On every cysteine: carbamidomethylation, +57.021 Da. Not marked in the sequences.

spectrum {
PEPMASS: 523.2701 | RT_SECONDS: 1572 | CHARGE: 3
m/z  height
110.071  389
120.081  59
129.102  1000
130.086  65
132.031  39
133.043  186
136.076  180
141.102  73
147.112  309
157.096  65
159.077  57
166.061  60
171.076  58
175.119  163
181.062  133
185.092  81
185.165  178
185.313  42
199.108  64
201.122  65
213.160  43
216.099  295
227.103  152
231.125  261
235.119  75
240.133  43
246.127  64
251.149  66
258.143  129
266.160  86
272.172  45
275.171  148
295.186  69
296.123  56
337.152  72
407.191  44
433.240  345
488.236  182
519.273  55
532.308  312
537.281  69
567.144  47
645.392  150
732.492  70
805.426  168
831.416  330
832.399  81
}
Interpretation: KHPSSPECLVSAQK (near certain)
Precursor error: +3.9 ppm
Matched intensity: 50%
Bonds covered: 8 of 13
Source protein: Nuclear mitotic apparatus protein 1 (NUMA1, Q14980)
Location: 73-86
Species: Homo sapiens
Neutral mass: 1566.788 Da
Order not fixed by the main ion series: K1-H2, P3-S5, P6-E7, S11-A12
Fragment ions: [(110.07, "Imm-H"), (129.10, "y1-H2O"), (130.09, "y1-NH3"), (133.04, "Imm-C(cam)"), (147.11, "y1"), (258.14, "y2-NH3"), (266.16, "b2"), (275.17, "y2"), (433.24, "y4"), (532.31, "y5"), (537.28, "b5"), (645.39, "y6"), (805.43, "y7")]

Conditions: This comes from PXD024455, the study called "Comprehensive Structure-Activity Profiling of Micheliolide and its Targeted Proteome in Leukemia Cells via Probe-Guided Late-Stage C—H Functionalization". Material from Homo sapiens was analysed. The sample: strain: M9-ENL1; material: cell lysate; extract: neutravidin pull-down with biotinylated micheliolide probe. Proteins were digested with trypsin. Instrument and fragmentation method: Q Exactive Plus, HCD.